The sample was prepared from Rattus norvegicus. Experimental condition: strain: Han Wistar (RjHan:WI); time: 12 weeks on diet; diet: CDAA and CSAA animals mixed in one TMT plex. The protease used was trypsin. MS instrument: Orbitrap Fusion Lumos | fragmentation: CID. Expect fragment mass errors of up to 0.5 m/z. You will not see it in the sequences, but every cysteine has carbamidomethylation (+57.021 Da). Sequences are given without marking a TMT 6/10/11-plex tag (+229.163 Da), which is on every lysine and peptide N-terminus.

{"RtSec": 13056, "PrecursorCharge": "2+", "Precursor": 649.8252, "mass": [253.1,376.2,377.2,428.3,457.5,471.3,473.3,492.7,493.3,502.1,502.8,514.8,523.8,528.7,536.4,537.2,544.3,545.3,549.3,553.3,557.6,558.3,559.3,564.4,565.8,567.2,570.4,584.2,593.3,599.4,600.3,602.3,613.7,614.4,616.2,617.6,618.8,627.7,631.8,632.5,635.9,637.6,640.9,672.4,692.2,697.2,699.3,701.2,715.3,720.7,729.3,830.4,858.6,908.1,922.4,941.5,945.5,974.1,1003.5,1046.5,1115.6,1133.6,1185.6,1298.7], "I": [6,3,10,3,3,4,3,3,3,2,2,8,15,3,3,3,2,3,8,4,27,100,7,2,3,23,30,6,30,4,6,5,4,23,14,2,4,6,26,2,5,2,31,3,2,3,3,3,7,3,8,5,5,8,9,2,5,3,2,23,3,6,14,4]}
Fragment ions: 253.1 [y2]; 584.2 [y5]; 922.4 [y8]; 377.2 [b1]; 602.3 [b3]; 715.3 [b4]; 830.4 [b5]; 945.5 [b6]; 1046.5 [b7]; 1133.6 [b8]; 1115.6 [b8-H2O]; 640.9 [p-H2O++]
Candidate peptides:
- FPQLDDTSF, probability 99%
Elemental formula: C57[13C]4H88N11[15N]O19
Precursor mass error: -2.7 ppm
Bond coverage: 7 of 8
From protein: Fatty acid synthase (Fasn, P12785)
Peptide ends: one end was not made by the enzyme
Residues the ladder does not order: P2-Q3